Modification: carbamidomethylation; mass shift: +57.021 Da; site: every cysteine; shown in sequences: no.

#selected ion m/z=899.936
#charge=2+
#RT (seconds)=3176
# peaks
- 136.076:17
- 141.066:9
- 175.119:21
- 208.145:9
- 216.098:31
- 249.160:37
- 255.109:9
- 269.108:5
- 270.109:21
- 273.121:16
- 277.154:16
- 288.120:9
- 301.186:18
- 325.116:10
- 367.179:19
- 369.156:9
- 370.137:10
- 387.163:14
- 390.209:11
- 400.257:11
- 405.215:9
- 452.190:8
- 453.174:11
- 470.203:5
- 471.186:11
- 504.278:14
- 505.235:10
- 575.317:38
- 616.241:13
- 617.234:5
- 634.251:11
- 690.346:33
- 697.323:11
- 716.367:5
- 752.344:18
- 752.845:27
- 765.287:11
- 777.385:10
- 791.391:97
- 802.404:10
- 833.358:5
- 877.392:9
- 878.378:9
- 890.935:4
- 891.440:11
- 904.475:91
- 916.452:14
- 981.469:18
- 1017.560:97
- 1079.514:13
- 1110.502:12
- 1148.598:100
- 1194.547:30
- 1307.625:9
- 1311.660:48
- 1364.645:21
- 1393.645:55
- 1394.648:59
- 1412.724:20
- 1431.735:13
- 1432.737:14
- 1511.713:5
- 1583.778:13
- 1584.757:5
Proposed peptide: TNGNTYMLLTN(+0.98)ATLDR - 0.99
PTMs: deamidation on N11
Theoretical neutral mass: 1797.8567 Da
Protein match: Protocadherin-12 (PCDH12, Q9NPG4)
Position in protein: 405-420
Protein's organism: Homo sapiens
Residues the ladder does not order: T1-N2, T13-D15
Identified fragments:
* 175.119 = y1
* 504.278 = y4
* 575.317 = y5
* 690.346 = y6
* 791.391 = y7
* 904.475 = y8
* 1017.560 = y9
* 1148.598 = y10
* 1311.660 = y11
* 1412.724 = y12
* 1583.778 = y14
* 216.098 = b2
* 273.121 = b3
* 387.163 = b4
* 255.109 = b3-H2O
* 369.156 = b4-H2O
* 370.137 = b4-NH3
* 470.203 = b5-H2O
* 471.186 = b5-NH3
* 634.251 = b6-NH3
* 765.287 = b7-NH3
* 877.392 = b8-H2O
* 878.378 = b8-NH3
* 890.935 = p-H2O²⁺
* 270.109 = int(TN(+0.98)A-H2O)
* 288.120 = int(TN(+0.98)A)
* 136.076 = immonium Y

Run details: Organism(s): Homo sapiens. Protein digestion was performed with trypsin. The fragmentation method was HCD.